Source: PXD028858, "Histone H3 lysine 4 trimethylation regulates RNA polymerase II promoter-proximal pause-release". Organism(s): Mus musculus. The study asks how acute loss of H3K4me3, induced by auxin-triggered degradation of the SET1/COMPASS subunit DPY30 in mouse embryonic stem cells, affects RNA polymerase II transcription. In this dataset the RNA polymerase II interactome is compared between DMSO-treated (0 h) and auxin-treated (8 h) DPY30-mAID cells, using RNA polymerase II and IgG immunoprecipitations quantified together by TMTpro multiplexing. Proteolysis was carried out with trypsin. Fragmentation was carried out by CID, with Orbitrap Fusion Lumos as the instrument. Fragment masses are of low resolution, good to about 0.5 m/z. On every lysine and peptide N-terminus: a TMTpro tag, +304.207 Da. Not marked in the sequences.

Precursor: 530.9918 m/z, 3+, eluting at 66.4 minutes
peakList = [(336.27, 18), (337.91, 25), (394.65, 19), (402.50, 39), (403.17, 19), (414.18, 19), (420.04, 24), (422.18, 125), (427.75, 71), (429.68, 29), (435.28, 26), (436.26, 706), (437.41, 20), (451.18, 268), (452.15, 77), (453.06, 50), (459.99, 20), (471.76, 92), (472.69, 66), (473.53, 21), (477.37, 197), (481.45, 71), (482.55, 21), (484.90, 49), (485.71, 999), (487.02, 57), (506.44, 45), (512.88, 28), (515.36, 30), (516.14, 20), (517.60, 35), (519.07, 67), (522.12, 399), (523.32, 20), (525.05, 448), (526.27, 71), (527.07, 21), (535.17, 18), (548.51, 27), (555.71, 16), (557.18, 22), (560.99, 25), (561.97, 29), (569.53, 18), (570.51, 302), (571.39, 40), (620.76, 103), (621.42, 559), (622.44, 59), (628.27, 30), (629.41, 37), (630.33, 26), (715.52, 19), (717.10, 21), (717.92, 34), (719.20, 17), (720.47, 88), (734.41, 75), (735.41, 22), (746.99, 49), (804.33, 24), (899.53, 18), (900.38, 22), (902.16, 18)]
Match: FAPNHVVAK 99%
Mods: only the fixed ones | Intensity explained: 65% | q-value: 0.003 | Taxon: Mus musculus
Identified fragments:
b6²⁺: 485.71
b5²⁺: 436.26
y3: 621.42
parent-H2O³⁺: 525.05
y2: 522.12
y8²⁺: 570.51
y1: 451.18
y4: 720.47
b4: 734.41
y3 isotope: 622.44
b4 isotope: 735.41